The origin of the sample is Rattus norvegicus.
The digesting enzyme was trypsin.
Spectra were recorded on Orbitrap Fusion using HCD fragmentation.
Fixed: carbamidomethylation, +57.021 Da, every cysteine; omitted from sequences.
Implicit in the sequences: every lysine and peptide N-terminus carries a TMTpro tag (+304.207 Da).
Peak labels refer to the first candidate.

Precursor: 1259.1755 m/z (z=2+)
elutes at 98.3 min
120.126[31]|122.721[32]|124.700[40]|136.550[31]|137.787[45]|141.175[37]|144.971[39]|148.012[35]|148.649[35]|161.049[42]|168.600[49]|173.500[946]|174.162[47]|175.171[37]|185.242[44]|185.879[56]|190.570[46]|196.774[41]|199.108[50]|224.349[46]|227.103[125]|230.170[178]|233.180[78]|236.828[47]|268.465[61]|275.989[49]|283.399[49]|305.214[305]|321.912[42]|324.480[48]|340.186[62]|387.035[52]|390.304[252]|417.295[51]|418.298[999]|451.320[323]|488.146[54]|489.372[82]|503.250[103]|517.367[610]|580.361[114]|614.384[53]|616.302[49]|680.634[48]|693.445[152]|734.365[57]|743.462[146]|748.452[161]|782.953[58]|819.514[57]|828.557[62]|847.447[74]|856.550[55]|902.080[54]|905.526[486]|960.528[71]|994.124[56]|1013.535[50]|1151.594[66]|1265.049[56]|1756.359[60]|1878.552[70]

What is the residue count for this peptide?
It has 16 residues.

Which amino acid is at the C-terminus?
Residue: lysine (K).

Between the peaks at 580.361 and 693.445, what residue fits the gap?
The interval measures 113.084 and matches leucine or isoleucine (L/I), residue mass 113.084.

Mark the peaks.
451.32  y1 +K
580.36  y2 +E
693.45  y3 +L
905.53  y5 +PD
1151.59  y7 +MD
418.30  b1 +L
517.37  b2 +V
743.46  b4 +PE
856.55  b5 +I
390.30  a1
489.37  a2
828.56  a5
199.11  int PE-CO
227.10  int PE
340.19  int PEI
503.25  int PEIY
305.21  whole tag

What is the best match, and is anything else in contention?
  LVPEIYFAEMDPDLEK	0.99

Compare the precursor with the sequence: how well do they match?
The computed m/z is 1259.1758; the error is therefore -0.2 ppm.

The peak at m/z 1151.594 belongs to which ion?
The m/z 1151.594 peak is y7, meaning the last 7 residues (MDPDLEK), charge 1+.

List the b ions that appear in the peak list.
b1, b2, b4 and b5.

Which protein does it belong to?
E3 ubiquitin-protein ligase (Ubr1, D5MTG9), residues 46 to 61.